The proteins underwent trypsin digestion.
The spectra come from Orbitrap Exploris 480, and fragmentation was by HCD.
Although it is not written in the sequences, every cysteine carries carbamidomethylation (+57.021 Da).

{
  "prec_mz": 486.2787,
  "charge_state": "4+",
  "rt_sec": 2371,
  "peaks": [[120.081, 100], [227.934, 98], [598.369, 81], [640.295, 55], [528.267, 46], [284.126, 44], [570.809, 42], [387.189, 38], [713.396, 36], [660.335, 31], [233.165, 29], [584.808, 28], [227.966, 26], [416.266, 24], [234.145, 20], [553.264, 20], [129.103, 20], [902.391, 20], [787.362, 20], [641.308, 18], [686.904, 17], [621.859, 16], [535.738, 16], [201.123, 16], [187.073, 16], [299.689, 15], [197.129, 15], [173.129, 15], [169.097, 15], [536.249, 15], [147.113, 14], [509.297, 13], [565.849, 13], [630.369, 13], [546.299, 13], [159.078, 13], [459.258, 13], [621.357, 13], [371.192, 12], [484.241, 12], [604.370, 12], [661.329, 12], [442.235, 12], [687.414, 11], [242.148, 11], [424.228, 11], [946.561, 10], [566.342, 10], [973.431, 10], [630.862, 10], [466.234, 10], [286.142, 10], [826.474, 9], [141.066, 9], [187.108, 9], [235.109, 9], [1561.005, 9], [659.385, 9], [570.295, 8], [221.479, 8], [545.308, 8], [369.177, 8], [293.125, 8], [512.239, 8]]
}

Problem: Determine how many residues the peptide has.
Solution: Length: 17 residues.

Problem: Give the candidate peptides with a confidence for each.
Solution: LQEAQLELADVKSKLEK
Confidence: confident

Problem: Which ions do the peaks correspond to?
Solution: 147.113 (y1), 604.370 (y5), 416.266 (y7(2+)), 946.561 (y8), 509.297 (y9(2+)), 565.849 (y10(2+)), 630.369 (y11(2+)), 686.904 (y12(2+)), 242.148 (b2), 371.192 (b3), 442.235 (b4), 570.295 (b5), 713.396 (b13(2+)), 129.103 (y1-H2O), 621.357 (y11-H2O(2+)), 621.859 (y11-NH3(2+)), 553.264 (b5-NH3)

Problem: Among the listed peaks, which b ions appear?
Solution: b2, b3, b4, b5 and b13.